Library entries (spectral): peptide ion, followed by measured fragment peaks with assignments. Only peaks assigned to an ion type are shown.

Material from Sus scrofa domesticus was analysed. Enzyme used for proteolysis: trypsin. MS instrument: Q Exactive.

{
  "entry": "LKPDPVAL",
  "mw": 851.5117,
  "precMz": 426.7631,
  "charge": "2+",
  "data": [[132.10, 1.000, "y_1"], [203.14, 0.495, "y_2"], [227.64, 0.031, "b_4^2"], [242.19, 0.136, "b_2"], [268.17, 0.232, "int PVA"], [276.16, 0.098, "b_5^2"], [310.14, 0.286, "int PDP"], [312.15, 0.034, "int DPV"], [339.24, 0.038, "b_3"], [341.18, 0.046, "int KPD"], [399.26, 0.089, "y_4"], [409.21, 0.346, "int PDPV"], [436.25, 0.025, "b_4-H2O"], [454.26, 0.141, "b_4"], [480.24, 0.231, "int PDPVA"], [534.29, 0.038, "b_5-NH3"], [551.32, 0.099, "b_5"], [611.33, 0.027, "y_6"], [650.38, 0.105, "b_6"], [739.43, 0.036, "y_7"]]
}
Confidence in the match: high, 99%